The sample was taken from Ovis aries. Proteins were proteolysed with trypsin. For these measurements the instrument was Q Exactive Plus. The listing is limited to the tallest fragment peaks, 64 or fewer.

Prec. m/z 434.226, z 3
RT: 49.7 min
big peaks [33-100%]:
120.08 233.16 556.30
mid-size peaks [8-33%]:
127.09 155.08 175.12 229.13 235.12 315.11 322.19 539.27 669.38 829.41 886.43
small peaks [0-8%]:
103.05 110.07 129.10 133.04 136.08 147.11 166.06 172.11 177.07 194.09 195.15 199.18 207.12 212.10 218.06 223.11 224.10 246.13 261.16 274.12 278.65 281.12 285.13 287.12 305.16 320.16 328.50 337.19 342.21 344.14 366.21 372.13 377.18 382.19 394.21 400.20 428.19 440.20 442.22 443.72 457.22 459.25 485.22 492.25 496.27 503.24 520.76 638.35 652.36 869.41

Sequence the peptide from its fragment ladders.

Precursor m/z 434.226 at 3+ works out to 1299.656 Da neutral mass.

y series (read from the C-terminus; start 19.018, water plus a proton):
y1 175.12: +156.10 = R
y2 322.19: +147.07 = F
y3 459.25: +137.06 = H
y4 556.30: +97.05 = P
y5 669.38: +113.08 = L/I
y6 829.41: +160.03 = C(+57.02)
y7 886.43: +57.02 = G
Spacing between the final y ion and MH+: 414.23 = a gap, left open

Sequence with mass gaps: (414.23 Da)GC(cam)LPHFR. Any L could be I.

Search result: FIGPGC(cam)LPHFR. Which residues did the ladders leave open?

414.23: FIGP, 414.227 by calculation
The whole peptide comes to 1299.655 Da, against 1299.656 measured.

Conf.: 0.99
Peak annotations:
110.07 → imm H
120.08 → imm F
127.09 → internal-GP-CO
133.04 → imm C(cam)
155.08 → internal-GP
175.12 → y1
207.12 → internal-PH-CO
212.10 → internal-GPG
218.06 → internal-GC(cam)
233.16 → a2
235.12 → internal-PH
246.13 → internal-C(cam)L-CO
261.16 → b2
274.12 → internal-C(cam)L
278.65 → y4++
285.13 → internal-HF
305.16 → y2-NH3
315.11 → internal-PGC(cam)
322.19 → y2
328.50 → y8+++
372.13 → internal-GPGC(cam)
382.19 → internal-PHF
428.19 → internal-PGC(cam)L
442.22 → y3-NH3
443.72 → y7++
459.25 → y3
492.25 → y8++
520.76 → y9++
539.27 → y4-NH3
556.30 → y4
669.38 → y5
829.41 → y6
869.41 → y7-NH3
886.43 → y7